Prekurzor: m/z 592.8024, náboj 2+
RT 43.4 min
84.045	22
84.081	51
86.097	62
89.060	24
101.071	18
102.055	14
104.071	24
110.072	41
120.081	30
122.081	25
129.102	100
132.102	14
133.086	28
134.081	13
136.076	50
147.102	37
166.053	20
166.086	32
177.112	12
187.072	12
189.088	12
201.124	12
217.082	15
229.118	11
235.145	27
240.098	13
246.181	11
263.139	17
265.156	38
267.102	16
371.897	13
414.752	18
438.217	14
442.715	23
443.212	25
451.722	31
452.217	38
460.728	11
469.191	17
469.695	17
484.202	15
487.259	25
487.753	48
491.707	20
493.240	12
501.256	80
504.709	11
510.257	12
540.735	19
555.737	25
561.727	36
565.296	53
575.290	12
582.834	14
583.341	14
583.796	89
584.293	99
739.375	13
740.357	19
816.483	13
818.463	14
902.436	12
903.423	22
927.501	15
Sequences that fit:
#1 QEKDQKYVF - probable
Mods: none
Theoretical neutral mass: 1183.5873 Da
Explained intensity: 43%
Organism: Homo sapiens
Measured neutral mass: 1183.590 Da
Order taken from the database: Q1-E2, K3-Y7
Assigned peaks:
imm. E-H2O	84.045
imm. K-NH3	84.081
a1	101.071
imm. E	102.055
imm. F	120.081
imm. Y	136.076
y1	166.086
b2-H2O	240.098
y2	265.156
b7-H2O 2+	451.722
b7-NH3 2+	452.217
b7 2+	460.728
b4-NH3	484.202
b8-H2O 2+	501.256
b8 2+	510.257
precursor-H2O 2+	583.796
precursor-NH3 2+	584.293
b6-H2O	739.375
b6-NH3	740.357
b7-H2O	902.436
b7-NH3	903.423
y7	927.501

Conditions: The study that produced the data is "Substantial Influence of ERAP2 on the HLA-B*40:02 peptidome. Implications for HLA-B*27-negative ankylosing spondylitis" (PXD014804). The origin of the sample is Homo sapiens. Digestion enzyme: none used. The fragmentation method was HCD, and the measurements were made on Q Exactive.